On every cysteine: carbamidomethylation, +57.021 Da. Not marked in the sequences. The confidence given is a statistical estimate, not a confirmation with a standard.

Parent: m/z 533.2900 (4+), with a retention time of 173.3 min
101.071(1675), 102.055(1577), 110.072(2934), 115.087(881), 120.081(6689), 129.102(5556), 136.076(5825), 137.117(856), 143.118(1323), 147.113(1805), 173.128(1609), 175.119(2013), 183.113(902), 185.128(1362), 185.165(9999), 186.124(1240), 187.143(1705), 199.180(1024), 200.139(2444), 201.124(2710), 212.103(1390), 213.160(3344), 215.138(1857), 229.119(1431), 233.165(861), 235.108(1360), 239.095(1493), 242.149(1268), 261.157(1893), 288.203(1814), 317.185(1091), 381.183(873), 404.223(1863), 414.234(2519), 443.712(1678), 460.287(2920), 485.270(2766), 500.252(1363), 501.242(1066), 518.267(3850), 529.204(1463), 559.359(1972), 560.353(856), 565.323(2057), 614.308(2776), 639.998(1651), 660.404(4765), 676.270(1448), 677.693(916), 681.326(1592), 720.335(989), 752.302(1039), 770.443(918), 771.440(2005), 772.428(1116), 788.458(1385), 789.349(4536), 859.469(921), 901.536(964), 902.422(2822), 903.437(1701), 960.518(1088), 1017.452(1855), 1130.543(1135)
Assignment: VLDFEHFLPMLQTVAKNK
ID confidence: 99%
Competing matches: none in contention
Molecular formula: C99H156N24O26S | Precursor error: -1.6 ppm | Share of listed intensity explained: 43% | Organism: Homo sapiens
Peak assignments:
m/z 101.071: immonium Q
m/z 102.055: immonium E
m/z 110.072: immonium H
m/z 120.081: immonium F
m/z 129.102: y1-H2O
m/z 147.113: y1
m/z 185.165: a2
m/z 213.160: b2
m/z 261.157: y2
m/z 460.287: y4
m/z 529.204: internal DFEH
m/z 559.359: y5
m/z 565.323: y10(2+)
m/z 639.998: y16(3+)
m/z 660.404: y6
m/z 677.693: y17(3+)
m/z 770.443: y7-H2O
m/z 771.440: y7-NH3
m/z 788.458: y7
m/z 901.536: y8

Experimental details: The biological source of the sample is Homo sapiens. Sample conditions: material: prostate tissue, formalin-fixed paraffin-embedded; method: Super-SILAC spike-in standard, SAX fractionation, Q Exactive; extract: whole cell protein extract, FASP digest. Digestion of the proteins employed trypsin. Fragmentation: HCD.